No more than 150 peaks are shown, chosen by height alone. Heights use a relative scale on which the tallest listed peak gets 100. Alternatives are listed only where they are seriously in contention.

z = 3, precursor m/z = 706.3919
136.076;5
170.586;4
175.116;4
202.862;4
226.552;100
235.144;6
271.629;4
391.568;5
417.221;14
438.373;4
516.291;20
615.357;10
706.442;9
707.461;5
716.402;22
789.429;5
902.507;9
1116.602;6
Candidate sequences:
#1 VYNGILEIVVDSVTVVGNAR: fairly confident
Chemical formula: C94H157N25O30; Theoretical neutral mass: 2116.1528 Da; Precursor error: +0.5 ppm; Share of listed intensity explained: 43%; Cleavages seen: 8 of 19; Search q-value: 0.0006; Source protein: DUF5666 domain-containing protein (CBS1_07550, A0ABX5QT40); Order not fixed by the main ion series: V1-E7, V10-V13, G17-A19
Peak labels:
175.116: y1+
417.221: y4+
516.291: y5+
615.357: y6+
716.402: y7+
1116.602: y11+
789.429: b7+
902.507: b8+
235.144: a2+
136.076: Imm-Y

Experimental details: Sample organism: Fervidobacterium changbaicum. Conditions of this sample: strain: CBS-1; genome: CP026721. The protease here was trypsin. Instrument | Orbitrap Exploris 480.